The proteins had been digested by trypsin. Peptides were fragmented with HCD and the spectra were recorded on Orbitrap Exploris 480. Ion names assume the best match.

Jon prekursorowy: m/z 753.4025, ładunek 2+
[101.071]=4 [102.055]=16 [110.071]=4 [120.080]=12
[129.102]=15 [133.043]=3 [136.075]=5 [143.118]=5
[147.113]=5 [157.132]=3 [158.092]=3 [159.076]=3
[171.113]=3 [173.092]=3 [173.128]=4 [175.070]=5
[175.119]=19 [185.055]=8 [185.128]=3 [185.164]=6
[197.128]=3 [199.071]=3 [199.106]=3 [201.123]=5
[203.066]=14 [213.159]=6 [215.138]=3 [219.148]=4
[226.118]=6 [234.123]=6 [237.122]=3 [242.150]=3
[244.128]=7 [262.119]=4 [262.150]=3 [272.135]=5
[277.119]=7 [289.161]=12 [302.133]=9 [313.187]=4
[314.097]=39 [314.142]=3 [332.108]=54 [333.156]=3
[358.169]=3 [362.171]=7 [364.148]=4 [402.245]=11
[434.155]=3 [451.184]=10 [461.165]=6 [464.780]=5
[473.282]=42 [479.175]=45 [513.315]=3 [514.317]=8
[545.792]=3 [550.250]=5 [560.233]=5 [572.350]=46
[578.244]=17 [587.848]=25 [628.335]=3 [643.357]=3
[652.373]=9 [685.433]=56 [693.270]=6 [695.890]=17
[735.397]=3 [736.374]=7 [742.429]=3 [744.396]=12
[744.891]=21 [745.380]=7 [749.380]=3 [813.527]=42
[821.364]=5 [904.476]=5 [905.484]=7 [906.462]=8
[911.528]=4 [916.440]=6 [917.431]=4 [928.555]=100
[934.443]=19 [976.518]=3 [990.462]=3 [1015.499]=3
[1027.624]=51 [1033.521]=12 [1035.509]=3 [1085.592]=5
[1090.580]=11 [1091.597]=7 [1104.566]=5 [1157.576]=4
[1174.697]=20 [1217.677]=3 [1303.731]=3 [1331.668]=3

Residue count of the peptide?
Residues: 13.

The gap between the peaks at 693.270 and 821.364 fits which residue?
Measured gap 128.094 versus residue mass 128.095: a match to lysine (K).

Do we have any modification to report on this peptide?
No.

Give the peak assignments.
ion	m/z
immonium E	102.055
immonium F	120.080
internal-VA-CO	143.118
internal-AI-CO	157.132
y1-NH3	158.092
internal-VA	171.113
a2	175.070
y1	175.119
b2-H2O	185.055
internal-AI	185.128
internal-LV-CO	185.164
b2	203.066
internal-LV	213.159
internal-DK	244.128
y2-NH3	272.135
internal-EF	277.119
y2	289.161
b3-H2O	314.097
b3	332.108
internal-FVD	362.171
internal-SEF	364.148
y3	402.245
a4	451.184
b4-H2O	461.165
y8(2+)	464.780
y4	473.282
b4	479.175
y9(2+)	514.317
a5	550.250
b5-H2O	560.233
y5	572.350
b5	578.244
y10(2+)	587.848
y11(2+)	652.373
y6	685.433
b6	693.270
y12(2+)	695.890
precursor-H2O(2+)	744.396
precursor-NH3(2+)	744.891
y7	813.527
b7	821.364
y8-NH3	911.528
b8-H2O	916.440
b8-NH3	917.431
y8	928.555
b8	934.443
b9-H2O	1015.499
y9	1027.624
b9	1033.521
y10	1174.697
y11	1303.731
b12	1331.668

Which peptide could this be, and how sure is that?
DSEFVDKLVAINR (0.99)

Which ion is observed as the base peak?
The ion y8 accounts for m/z 928.555: the last 8 residues (DKLVAINR), charge 1+.

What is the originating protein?
Small ribosomal subunit protein uS5 (rpsE, Q1MIC4, Rhizobium johnstonii), residues 19 to 31; the same sequence is also encoded elsewhere (other genes: 1).

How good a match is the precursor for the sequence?
The error is +1.3 ppm relative to the theoretical m/z of 753.4016.